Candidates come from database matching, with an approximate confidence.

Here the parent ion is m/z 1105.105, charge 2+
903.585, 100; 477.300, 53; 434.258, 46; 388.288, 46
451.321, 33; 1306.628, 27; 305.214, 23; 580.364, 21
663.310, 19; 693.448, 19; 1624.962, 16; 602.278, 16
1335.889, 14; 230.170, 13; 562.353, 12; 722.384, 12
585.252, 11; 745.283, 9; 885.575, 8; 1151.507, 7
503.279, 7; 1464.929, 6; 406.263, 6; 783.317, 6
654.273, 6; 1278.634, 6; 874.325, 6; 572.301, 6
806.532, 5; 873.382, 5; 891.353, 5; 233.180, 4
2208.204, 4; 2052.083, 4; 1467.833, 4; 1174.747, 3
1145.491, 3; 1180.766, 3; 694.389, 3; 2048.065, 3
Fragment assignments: 451.321 = y1 +K[TMTpro] | 580.364 = y2 +E | 693.448 = y3 +L | 806.532 = y4 +L | 903.585 = y5 +P | 1335.889 = y6 +K[TMTpro] | 1464.929 = y7 +E | 1624.962 = y8 +C[Carbamidomethyl] | 434.258 = b1 +[TMTpro]-E | 585.252 = b2 +C[Trioxidation] | 745.283 = b3 +C[Carbamidomethyl] | 874.325 = b4 +E | 1306.628 = b5 +K[TMTpro] | 562.353 = y2-H2O | 885.575 = y5-H2O | 406.263 = a1 | 1278.634 = a5 | 722.384 = int. C[Carbamidomethyl]EK[TMTpro] | 873.382 = int. C[Trioxidation]C[Carbamidomethyl]EK[TMTpro] | 305.214 = tag ion
Proposed peptide: [TMTpro]-EC[Trioxidation]C[Carbamidomethyl]EK[TMTpro]PLLEK[TMTpro]
Match probability: 90%
Formula: C76[13C]21H164N16[15N]6O30S2
Monoisotopic mass: 2208.1952 Da
Matched intensity: 64%
Cleavages seen: 9 of 9
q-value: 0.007
Neutral mass: 2208.195 Da

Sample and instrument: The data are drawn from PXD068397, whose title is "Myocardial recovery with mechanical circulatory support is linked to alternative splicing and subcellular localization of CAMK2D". Species: Homo sapiens. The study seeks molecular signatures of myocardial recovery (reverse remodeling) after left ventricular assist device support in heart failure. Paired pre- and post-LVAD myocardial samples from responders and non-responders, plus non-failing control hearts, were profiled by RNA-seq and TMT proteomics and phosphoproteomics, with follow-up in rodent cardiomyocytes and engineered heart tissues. Digested with trypsin. Acquired on Q Exactive HF-X. Fragment peaks have been charge-reduced to 1+ wherever their charge could be determined.